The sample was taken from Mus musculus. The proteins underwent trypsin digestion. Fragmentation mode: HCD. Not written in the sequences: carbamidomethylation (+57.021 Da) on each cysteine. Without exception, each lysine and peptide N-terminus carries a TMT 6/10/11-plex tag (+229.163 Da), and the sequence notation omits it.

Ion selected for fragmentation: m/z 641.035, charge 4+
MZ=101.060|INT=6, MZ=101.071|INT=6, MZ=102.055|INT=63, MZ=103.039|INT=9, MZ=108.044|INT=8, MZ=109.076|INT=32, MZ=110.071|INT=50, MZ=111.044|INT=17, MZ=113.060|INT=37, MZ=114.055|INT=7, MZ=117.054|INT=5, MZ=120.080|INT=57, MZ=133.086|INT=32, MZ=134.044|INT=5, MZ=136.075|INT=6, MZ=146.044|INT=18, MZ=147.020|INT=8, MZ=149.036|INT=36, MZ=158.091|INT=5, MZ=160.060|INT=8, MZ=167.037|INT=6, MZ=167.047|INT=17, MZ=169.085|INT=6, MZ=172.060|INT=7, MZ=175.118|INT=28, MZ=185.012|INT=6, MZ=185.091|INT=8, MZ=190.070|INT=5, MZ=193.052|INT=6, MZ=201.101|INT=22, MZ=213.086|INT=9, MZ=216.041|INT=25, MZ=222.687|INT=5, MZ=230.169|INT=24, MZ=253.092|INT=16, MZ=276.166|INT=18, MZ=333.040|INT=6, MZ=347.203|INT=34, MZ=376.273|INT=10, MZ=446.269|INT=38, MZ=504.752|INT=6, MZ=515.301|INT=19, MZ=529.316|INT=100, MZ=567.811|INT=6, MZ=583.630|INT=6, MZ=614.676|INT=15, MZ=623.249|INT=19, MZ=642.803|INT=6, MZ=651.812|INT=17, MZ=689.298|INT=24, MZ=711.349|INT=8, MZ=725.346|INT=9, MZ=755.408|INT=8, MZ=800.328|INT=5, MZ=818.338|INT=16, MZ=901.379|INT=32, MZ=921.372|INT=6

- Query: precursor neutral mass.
  Neutral mass: 2560.111 Da; formula: (m/z − 1.00728) × 4.

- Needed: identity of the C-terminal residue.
  That is arginine (R).

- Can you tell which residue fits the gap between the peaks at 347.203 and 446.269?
  The step is 99.066; valine (V) has residue mass 99.068 and matches it.

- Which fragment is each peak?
  immonium E 102.055
immonium H 110.071
immonium F 120.080
immonium Y 136.075
y1-NH3+ 158.091
y1+ 175.118
internal DP-CO 185.091
internal DP 213.086
immonium Y(ph) 216.041
whole tag 230.169
internal HD 253.092
y2+ 276.166
y3+ 347.203
y4+ 446.269
b3+ 529.316
b10-H2O++ 642.803
b10++ 651.812
y5+ 689.298
b11++ 725.346
b5+ 755.408
y6-H2O+ 800.328
y6+ 818.338
y7-H3PO4+ 901.379

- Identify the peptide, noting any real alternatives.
  IADPEHDHTGFLT[Phospho]EY[Phospho]VATR
Conf.: 0.98
Next best: none in contention